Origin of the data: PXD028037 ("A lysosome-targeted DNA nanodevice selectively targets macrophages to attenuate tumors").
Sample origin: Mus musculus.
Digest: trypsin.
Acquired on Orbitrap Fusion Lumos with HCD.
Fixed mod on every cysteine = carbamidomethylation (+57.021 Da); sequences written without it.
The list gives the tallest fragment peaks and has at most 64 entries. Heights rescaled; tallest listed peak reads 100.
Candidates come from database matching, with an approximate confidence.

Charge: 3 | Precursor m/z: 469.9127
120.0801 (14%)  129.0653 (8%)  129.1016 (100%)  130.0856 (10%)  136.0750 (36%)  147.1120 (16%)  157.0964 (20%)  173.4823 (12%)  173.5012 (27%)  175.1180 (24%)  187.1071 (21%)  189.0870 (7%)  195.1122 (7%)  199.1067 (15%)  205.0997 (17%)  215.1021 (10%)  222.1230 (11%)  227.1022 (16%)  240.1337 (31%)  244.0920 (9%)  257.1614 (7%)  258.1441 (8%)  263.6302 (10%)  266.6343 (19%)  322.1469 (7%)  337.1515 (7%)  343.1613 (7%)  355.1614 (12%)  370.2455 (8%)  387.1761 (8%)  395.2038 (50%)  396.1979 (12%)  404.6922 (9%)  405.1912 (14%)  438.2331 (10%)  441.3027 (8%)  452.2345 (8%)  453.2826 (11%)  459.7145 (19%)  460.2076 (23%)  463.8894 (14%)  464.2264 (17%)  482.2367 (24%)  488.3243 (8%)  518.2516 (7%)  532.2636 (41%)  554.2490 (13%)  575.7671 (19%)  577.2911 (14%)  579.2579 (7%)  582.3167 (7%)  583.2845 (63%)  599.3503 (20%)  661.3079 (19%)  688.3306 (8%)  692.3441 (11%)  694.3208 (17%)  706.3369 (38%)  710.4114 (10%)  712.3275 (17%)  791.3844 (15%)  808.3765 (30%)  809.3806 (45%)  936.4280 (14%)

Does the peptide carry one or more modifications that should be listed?
No modification to report.

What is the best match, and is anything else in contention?
KQLTQPETSYGR - secure, 99%

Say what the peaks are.
b2-H2O++: 120.0801
imm. Y: 136.0750
y1+: 175.1180
b2-NH3+: 240.1337
b2+: 257.1614
int(QPE-H2O): 337.1515
int(QPE): 355.1614
b3+: 370.2455
y3+: 395.2038
y7++: 405.1912
b4-H2O+: 453.2826
y4-H2O+: 464.2264
y4+: 482.2367
y5+: 583.2845
b5+: 599.3503
y6-H2O+: 694.3208
y6+: 712.3275
y7+: 809.3806

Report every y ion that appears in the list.
y1, y3, y4, y5, y6 and y7.

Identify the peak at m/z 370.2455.
The ion observed at m/z 370.2455 is b3+. It represents the first 3 residues (KQL), charge 1+.